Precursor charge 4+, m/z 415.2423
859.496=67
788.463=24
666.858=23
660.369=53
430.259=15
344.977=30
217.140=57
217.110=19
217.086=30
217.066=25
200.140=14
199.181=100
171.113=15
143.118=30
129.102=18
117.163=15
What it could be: {"IIVASDTVAKDELRK": "90%"}
Modifications: none
Formula: C72H128N20O24
Precursor error: -0.6 ppm
Share of listed intensity explained: 67%
Bond coverage: 4 of 14
Protein match: PTS system mannose-specific EIIAB component (IGS65_009095, A0AAX1K2V9)
Location: 197-211
Organism: Streptococcus mutans
Order taken from the database: I1-V3, A4-V8, D11-K15
Labelled peaks:
129.10 y1-H2O
143.12 VA-CO internal
171.11 VA internal
199.18 a2
200.14 y3-NH3(2+)
430.26 y7(2+)
660.37 y5
666.86 y12(2+)
788.46 y6
859.50 y7

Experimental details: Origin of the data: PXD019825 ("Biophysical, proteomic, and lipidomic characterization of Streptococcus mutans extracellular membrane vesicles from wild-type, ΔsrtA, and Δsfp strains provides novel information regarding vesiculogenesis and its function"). organism=Streptococcus mutans serotype C. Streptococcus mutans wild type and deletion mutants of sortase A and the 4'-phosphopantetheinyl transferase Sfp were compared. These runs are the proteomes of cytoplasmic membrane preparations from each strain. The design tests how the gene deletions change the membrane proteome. Experimental condition: material: cytoplasmic membrane; medium: Terleckyj defined medium; genotype: sfp deletion. The protein sample was treated with trypsin for digestion. Which instrument? Q Exactive HF.